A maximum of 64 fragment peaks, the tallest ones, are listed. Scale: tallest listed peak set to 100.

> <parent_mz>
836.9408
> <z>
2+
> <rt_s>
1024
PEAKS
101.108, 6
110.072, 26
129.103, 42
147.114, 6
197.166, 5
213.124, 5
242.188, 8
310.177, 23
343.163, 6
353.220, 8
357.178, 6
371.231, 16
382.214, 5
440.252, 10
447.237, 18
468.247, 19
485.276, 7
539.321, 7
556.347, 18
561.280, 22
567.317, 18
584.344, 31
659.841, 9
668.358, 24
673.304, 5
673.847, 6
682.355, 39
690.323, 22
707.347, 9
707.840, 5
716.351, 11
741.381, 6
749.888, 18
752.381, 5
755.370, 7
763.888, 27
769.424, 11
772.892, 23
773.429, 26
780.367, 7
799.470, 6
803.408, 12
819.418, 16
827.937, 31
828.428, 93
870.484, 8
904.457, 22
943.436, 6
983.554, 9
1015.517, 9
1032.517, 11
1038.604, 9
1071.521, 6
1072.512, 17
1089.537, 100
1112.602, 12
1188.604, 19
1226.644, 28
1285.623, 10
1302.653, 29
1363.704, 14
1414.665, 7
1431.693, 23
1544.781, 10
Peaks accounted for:
147.114 → y1+
310.177 → y2+
447.237 → y3+
561.280 → y4+
690.323 → y5+
803.408 → y6+
904.457 → y7+
1032.517 → y8+
1089.537 → y9+
1188.604 → y10+
1302.653 → y11+
1431.693 → y12+
716.351 → y12++
1544.781 → y13+
772.892 → y13++
242.188 → b2+
371.231 → b3+
485.276 → b4+
584.344 → b5+
769.424 → b7+
983.554 → b9+
1112.602 → b10+
1226.644 → b11+
1363.704 → b12+
682.355 → b12++
763.888 → b13++
129.103 → y1-H2O+
673.304 → y5-NH3+
1071.521 → y9-H2O+
1072.512 → y9-NH3+
1285.623 → y11-NH3+
1414.665 → y12-NH3+
707.347 → y12-H2O++
707.840 → y12-NH3++
353.220 → b3-H2O+
468.247 → b4-NH3+
567.317 → b5-NH3+
673.847 → b12-NH3++
755.370 → b13-NH3++
101.108 → a1+
556.347 → a5+
827.937 → p-H2O++
828.428 → p-NH3++
343.163 → ENV internal
357.178 → LEN internal
110.072 → immonium H
Interpretation: KLENVGQTIENHYK
Certainty: very strong, 99%
PTMs: none | Chemical formula: C73H117N21O24 | Share of listed intensity explained: 83% | Bond coverage: 13 of 13 | Source protein: Phosphoenolpyruvate synthase (ppsA, Q6LY97) | Location: 282-295 | Taxon: Methanococcus maripaludis | Neutral mass: 1671.867 Da | Stretches of unproven order: none

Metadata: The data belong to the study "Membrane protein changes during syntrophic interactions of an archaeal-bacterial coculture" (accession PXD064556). The study covers Nitratidesulfovibrio vulgaris str. Hildenborough and Methanococcus maripaludis S2. Conditions of this sample: material: whole cells; medium: CCMA medium, anaerobic, 37 °C; time: stationary phase. enzyme=trypsin. The fragmentation method was HCD, and the measurements were made on Orbitrap Exploris 480.